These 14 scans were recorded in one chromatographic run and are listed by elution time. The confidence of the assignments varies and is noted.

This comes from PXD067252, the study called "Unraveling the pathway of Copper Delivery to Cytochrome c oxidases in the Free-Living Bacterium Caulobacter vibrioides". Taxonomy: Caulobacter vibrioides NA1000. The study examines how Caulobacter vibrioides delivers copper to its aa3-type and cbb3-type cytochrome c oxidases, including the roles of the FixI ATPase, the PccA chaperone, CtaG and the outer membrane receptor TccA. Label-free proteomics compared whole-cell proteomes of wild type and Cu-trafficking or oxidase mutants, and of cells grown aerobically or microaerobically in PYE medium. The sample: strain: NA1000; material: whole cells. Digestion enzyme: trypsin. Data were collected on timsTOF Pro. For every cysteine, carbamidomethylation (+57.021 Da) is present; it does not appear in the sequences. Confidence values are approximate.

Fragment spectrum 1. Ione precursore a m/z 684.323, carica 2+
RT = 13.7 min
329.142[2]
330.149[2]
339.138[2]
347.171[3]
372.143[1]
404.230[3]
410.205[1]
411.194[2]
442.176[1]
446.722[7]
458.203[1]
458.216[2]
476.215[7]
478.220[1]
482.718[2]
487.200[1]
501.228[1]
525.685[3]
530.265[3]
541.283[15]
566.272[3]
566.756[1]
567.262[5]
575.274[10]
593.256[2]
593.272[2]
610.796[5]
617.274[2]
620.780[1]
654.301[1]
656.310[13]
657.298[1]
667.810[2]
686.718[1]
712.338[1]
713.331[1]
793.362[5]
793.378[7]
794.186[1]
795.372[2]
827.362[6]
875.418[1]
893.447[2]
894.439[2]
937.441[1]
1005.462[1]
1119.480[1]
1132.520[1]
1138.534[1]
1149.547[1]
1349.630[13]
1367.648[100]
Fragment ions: 329.14 int AQE | 330.15 b3-NH3 | 347.17 b3 | 404.23 y4 | 446.72 y8^2+ | 458.20 b4-H2O | 476.22 b4 | 482.72 b8^2+ | 541.28 y5 | 566.27 y10-H2O^2+ | 566.76 y10-NH3^2+ | 575.27 b5 | 610.80 y11^2+ | 656.31 y6 | 712.34 b6 | 793.36 y7 | 827.36 b7 | 875.42 y8-NH3 | 1119.48 b10-NH3 | 1132.52 y10-NH3 | 1149.55 y10 | 1367.65 p
Hits:
1) FAQEVHDHTAGR | almost certain
Calculated monoisotopic mass: 1366.6378 Da; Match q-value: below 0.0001; Species: Caulobacter vibrioides; Observed mass: 1366.631 Da

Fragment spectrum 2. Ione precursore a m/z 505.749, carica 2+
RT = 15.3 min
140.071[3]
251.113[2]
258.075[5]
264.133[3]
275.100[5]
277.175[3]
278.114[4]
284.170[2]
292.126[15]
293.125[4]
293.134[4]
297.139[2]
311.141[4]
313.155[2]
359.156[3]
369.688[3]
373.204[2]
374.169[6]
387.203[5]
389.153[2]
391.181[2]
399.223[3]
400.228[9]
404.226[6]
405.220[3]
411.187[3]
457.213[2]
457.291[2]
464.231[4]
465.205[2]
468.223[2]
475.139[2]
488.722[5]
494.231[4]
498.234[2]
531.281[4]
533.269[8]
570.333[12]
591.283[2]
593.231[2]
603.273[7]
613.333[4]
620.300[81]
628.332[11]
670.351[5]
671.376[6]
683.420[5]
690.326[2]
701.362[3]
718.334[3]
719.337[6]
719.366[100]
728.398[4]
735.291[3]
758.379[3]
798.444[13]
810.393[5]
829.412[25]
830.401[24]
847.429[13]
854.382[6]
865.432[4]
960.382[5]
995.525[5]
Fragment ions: 264.13 a2 | 275.10 b2-NH3 | 292.13 b2 | 359.16 int EQT | 374.17 b3-NH3 | 387.20 y3-NH3 | 404.23 y3 | 533.27 y4 | 603.27 y5-NH3 | 620.30 y5 | 701.36 y6-H2O | 719.37 y6 | 829.41 y7-H2O | 830.40 y7-NH3 | 847.43 y7
Hits:
1) YQVSEQTR | almost certain
Calculated monoisotopic mass: 1009.4829 Da; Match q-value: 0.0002; Species: Caulobacter vibrioides; Observed mass: 1009.483 Da

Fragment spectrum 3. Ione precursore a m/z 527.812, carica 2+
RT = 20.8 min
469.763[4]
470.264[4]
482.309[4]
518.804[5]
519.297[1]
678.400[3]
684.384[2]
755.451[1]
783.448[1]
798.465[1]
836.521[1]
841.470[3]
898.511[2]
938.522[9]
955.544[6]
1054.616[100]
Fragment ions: 469.76 y8-NH3^2+ | 470.26 y8-NH3^2+ isotope | 482.31 y4 | 518.80 p-H2O^2+ | 519.30 p-NH3^2+ | 678.40 y6-NH3 | 684.38 int PYGRPL | 755.45 a7 | 783.45 b7 | 841.47 y7-NH3 | 938.52 y8-NH3 | 955.54 y8 | 1054.62 p
Hits:
1) VPYGRPLPR | highly likely
Calculated monoisotopic mass: 1053.6083 Da; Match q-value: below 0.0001; Species: Caulobacter vibrioides; Observed mass: 1053.609 Da

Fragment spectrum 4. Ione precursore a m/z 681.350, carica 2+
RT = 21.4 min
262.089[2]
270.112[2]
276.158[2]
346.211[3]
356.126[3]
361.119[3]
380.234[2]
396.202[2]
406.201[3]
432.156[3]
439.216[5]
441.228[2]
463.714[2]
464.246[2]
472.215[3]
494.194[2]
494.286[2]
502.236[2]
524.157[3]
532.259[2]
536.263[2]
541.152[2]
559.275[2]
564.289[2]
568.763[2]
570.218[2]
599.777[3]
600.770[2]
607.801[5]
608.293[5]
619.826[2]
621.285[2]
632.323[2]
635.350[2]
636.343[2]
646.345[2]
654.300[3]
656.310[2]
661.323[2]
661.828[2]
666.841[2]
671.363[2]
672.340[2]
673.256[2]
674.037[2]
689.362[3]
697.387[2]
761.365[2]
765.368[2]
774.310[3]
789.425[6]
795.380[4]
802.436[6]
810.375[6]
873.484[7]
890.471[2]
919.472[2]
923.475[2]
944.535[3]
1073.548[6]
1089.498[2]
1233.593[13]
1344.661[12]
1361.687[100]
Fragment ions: 276.16 y2 | 361.12 int CEA | 432.16 int CEAA | 439.22 y3 | 464.25 y8-NH3^2+ | 599.78 b10-NH3^2+ | 608.29 b10^2+ | 656.31 b6-NH3 | 671.36 y5-H2O | 672.34 p-H2O^2+ | 689.36 y5 | 802.44 y6 | 873.48 y7 | 923.48 b8 | 944.54 y8 | 1073.55 y9 | 1233.59 y10 | 1361.69 p
Hits:
1) KCEAAIHLYEK | almost certain
Calculated monoisotopic mass: 1360.6809 Da; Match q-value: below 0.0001; Species: Caulobacter vibrioides; Observed mass: 1360.685 Da

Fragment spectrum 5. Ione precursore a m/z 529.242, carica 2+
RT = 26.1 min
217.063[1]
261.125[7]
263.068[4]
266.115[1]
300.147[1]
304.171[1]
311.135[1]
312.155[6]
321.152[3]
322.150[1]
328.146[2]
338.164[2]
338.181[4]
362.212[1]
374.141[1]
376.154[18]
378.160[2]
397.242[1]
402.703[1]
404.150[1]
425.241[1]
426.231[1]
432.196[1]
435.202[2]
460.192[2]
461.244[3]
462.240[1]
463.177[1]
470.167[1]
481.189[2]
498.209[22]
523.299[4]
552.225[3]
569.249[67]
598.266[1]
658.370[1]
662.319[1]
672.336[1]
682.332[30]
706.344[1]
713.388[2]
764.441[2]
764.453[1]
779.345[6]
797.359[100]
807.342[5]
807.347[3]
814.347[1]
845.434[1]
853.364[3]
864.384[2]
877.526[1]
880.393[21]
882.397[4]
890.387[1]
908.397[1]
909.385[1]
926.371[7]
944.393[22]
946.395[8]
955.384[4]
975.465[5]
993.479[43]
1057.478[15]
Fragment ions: 261.13 b2 | 263.07 int M[+15.9949]D | 312.16 b3-CH4SO | 321.15 y2-NH3 | 338.18 y2 | 376.15 b3 | 425.24 b4-CH4SO | 481.19 y3-NH3 | 498.21 y3 | 552.23 y4-NH3 | 569.25 y4 | 682.33 y5 | 779.35 y6-H2O | 797.36 y6 | 880.39 y7-CH4SO | 944.39 y7 | 1057.48 p
Hits:
1) LM[+15.9949]DLACYR | almost certain
Calculated monoisotopic mass: 1056.4732 Da; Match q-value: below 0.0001; Species: Caulobacter vibrioides; Observed mass: 1056.469 Da

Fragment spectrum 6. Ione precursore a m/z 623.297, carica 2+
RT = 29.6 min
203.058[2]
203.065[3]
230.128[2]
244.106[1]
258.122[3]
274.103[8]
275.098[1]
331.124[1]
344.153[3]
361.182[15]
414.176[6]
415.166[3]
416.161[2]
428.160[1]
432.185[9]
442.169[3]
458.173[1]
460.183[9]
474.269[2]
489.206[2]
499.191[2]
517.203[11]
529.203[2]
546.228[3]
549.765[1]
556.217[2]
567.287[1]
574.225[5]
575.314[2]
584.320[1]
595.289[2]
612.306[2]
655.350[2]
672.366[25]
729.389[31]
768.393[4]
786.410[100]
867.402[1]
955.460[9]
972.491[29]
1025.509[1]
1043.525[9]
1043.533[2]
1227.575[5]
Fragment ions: 203.07 b2 | 230.13 int AW-CO | 244.11 int WG | 258.12 int AW | 274.10 b3 | 344.15 y3-NH3 | 361.18 y3 | 432.19 a4 | 442.17 b4-H2O | 460.18 b4 | 474.27 y4 | 489.21 a5 | 499.19 b5-H2O | 517.20 b5 | 546.23 a6 | 556.22 b6-H2O | 574.23 b6 | 575.31 y5 | 672.37 y6 | 729.39 y7 | 768.39 y8-H2O | 786.41 y8 | 867.40 b9-H2O | 955.46 y9-NH3 | 972.49 y9 | 1025.51 y10-H2O | 1043.53 y10
Hits:
1) SDAWGGPTIGER | almost certain
Calculated monoisotopic mass: 1244.5786 Da; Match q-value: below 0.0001; Species: Caulobacter vibrioides; Observed mass: 1244.579 Da

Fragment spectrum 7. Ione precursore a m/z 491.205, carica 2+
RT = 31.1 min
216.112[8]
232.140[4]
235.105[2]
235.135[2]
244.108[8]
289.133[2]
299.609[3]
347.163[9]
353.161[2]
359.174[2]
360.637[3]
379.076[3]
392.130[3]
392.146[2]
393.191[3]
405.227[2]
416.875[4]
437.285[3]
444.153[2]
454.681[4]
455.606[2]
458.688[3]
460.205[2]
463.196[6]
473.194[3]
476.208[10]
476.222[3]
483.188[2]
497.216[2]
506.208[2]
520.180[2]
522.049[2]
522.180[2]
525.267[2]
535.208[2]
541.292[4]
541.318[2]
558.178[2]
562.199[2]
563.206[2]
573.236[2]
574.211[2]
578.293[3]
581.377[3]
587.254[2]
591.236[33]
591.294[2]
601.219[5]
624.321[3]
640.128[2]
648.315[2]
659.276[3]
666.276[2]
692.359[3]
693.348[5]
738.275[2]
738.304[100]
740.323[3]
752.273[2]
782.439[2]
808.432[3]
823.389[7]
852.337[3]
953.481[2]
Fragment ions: 216.11 a2 | 232.14 y2 | 244.11 b2 | 347.16 y3 | 392.15 int FDE | 476.21 y4 | 506.21 b4 | 574.21 y5-NH3 | 591.24 y5 | 738.30 y6
Hits:
1) GWFDEDGR | almost certain
Calculated monoisotopic mass: 980.3988 Da; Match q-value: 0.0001; Species: Caulobacter vibrioides; Observed mass: 980.395 Da

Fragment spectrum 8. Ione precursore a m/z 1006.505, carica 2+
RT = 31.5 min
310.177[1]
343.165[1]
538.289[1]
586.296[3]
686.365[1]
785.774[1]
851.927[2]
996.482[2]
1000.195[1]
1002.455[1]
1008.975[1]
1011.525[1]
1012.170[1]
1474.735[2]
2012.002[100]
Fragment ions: 310.18 y2 | 538.29 y4 | 851.93 b16^2+ | 1474.74 b14 | 2012.00 p
Hits:
1) ADRIEPTPDGTAHILDYK | about even
Observed mass: 2010.995 Da

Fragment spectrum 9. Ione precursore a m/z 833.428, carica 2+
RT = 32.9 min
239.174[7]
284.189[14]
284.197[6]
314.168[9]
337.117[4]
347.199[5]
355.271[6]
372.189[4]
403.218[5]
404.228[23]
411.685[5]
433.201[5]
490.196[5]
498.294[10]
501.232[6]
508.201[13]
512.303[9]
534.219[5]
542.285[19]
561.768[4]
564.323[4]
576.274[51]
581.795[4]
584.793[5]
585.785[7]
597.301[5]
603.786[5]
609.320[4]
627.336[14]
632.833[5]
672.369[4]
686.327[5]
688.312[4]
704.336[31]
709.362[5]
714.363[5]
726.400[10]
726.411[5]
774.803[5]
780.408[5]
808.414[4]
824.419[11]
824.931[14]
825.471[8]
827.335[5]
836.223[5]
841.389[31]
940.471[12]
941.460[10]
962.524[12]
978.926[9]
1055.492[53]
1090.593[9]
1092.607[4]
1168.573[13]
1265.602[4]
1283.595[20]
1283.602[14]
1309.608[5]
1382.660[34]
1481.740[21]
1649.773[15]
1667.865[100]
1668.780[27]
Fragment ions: 284.20 b3 | 347.20 y3 | 404.23 y4 | 498.29 b5 | 501.23 y5-H2O | 576.27 y6 | 584.79 y11^2+ | 686.33 y7-H2O | 704.34 y7 | 726.40 b7 | 824.42 p-H2O^2+ | 824.93 p-NH3^2+ | 825.47 b8 | 841.39 y8 | 940.47 y9 | 962.52 b9 | 1055.49 y10 | 1090.59 b10 | 1168.57 y11 | 1265.60 y12-H2O | 1283.60 y12 | 1382.66 y13 | 1481.74 y14
Hits:
1) ALVVDLDVHQGDGTAR | almost certain
Calculated monoisotopic mass: 1664.8482 Da; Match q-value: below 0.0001; Species: Caulobacter vibrioides; Observed mass: 1664.841 Da

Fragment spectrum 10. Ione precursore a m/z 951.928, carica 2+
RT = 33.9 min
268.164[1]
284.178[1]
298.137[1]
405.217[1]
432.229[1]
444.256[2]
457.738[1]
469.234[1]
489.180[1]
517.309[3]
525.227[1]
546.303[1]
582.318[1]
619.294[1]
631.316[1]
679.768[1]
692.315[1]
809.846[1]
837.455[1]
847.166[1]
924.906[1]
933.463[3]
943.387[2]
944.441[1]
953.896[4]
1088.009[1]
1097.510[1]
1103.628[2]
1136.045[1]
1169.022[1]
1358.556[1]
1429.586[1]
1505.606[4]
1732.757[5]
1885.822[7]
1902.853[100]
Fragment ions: 432.23 y3 | 679.77 y11^2+ | 809.85 y13^2+ | 943.39 y8 | 1097.51 b10 | 1358.56 y11 | 1505.61 y12 | 1732.76 y15
Hits:
1) GIGGIFYDHHDSGDWAR | highly likely
Calculated monoisotopic mass: 1901.8445 Da; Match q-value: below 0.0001; Species: Caulobacter vibrioides; Observed mass: 1901.841 Da

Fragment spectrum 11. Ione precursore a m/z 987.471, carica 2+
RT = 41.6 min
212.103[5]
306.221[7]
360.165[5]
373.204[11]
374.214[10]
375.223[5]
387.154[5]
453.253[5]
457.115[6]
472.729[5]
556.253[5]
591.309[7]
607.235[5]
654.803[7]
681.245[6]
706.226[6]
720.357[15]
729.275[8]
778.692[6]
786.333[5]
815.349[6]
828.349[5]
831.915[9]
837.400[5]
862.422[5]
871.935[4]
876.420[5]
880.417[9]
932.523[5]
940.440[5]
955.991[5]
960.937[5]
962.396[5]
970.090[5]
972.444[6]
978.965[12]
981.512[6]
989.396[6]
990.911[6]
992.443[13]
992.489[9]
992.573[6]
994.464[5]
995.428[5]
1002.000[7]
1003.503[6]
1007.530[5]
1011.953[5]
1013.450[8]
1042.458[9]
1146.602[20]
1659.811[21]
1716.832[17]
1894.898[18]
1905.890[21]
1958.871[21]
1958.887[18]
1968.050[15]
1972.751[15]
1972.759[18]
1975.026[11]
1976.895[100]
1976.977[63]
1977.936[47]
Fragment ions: 373.20 y3 | 591.31 y5 | 720.36 y6 | 729.28 b8 | 828.35 b9 | 932.52 y8 | 978.97 p-NH3^2+ | 1146.60 y10 | 1659.81 y15 | 1716.83 y16
Hits:
1) GEAGPDSDVDVLVEFAPEK | highly likely
Calculated monoisotopic mass: 1972.9266 Da; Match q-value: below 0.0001; Species: Caulobacter vibrioides; Observed mass: 1972.927 Da

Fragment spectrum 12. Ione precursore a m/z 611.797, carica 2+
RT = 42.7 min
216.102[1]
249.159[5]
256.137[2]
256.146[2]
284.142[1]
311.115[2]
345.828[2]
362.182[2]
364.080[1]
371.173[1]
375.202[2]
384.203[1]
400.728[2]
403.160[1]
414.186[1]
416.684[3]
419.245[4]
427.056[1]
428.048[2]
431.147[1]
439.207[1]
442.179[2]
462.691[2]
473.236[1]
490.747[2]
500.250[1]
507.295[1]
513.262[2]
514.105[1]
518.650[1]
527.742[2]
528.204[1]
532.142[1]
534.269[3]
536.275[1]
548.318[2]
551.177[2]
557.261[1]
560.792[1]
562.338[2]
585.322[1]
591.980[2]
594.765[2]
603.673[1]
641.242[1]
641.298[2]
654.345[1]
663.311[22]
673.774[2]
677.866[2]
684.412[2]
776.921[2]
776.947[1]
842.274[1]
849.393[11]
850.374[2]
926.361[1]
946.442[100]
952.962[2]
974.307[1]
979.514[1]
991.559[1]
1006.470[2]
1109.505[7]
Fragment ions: 249.16 a2 | 416.68 y6-NH3^2+ | 419.25 y3 | 528.20 int PWED | 534.27 y4 | 663.31 y5 | 849.39 y6 | 946.44 y7 | 1109.51 y8
Hits:
1) LYPWEDMLR | almost certain
Calculated monoisotopic mass: 1221.5852 Da; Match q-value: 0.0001; Species: Caulobacter vibrioides; Observed mass: 1221.579 Da

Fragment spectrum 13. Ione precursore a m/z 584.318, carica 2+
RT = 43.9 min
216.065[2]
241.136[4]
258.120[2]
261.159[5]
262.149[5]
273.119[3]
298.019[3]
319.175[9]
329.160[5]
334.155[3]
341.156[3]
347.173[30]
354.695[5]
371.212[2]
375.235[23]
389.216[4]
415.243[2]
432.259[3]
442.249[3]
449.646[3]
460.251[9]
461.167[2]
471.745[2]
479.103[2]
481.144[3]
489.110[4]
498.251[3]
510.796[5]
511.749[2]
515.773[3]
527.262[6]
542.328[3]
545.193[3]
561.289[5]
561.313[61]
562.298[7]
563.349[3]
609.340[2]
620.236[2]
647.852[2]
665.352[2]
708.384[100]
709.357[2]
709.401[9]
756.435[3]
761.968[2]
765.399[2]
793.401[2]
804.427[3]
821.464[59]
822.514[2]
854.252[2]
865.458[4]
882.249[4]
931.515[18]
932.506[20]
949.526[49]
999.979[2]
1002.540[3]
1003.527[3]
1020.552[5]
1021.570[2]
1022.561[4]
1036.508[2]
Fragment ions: 261.16 int LF | 262.15 y2 | 319.18 a3 | 329.16 b3-H2O | 334.16 int FW | 347.17 b3 | 354.70 y5^2+ | 375.24 y3 | 389.22 int QLF | 432.26 a4 | 442.25 b4-H2O | 460.25 b4 | 561.31 y4 | 708.38 y5 | 793.40 b6 | 804.43 y6-NH3 | 821.46 y6 | 931.52 y7-H2O | 932.51 y7-NH3 | 949.53 y7 | 1002.54 y8-H2O | 1003.53 y8-NH3 | 1020.55 y8
Hits:
1) FAQLFWLSR | almost certain
Calculated monoisotopic mass: 1166.6237 Da; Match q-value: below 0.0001; Species: Caulobacter vibrioides; Observed mass: 1166.621 Da

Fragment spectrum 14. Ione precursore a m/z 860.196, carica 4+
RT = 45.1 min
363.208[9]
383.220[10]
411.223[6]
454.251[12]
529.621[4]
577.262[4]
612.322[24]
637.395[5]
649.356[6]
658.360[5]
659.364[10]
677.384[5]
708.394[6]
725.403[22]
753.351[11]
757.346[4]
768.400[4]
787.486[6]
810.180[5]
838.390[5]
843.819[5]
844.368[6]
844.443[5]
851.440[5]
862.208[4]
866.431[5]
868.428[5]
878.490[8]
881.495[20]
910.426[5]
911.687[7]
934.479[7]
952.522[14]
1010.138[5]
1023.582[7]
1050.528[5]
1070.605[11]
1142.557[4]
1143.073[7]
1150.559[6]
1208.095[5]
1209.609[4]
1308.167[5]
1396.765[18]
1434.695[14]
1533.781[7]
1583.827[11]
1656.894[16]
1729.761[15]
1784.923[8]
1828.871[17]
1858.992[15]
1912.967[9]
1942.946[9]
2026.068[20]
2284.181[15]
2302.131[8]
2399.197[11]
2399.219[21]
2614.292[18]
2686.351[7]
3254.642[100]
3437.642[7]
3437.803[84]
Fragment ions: 363.21 y7^2+ | 383.22 y3 | 411.22 b4 | 454.25 y4 | 577.26 y17^3+ | 612.32 y6 | 637.40 b6 | 725.40 y7 | 881.50 y9 | 934.48 y27^3+ | 952.52 y10 | 1023.58 y11 | 1208.10 b22^2+ | 1729.76 y17 | 1828.87 y18 | 2284.18 b21 | 2614.29 b25 | 2686.35 y26
Hits:
1) LAPELLDHPLKPTALVCANDDMAAGVLSAAHAR | highly likely
Calculated monoisotopic mass: 3436.7595 Da; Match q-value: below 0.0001; Species: Caulobacter vibrioides; Observed mass: 3436.755 Da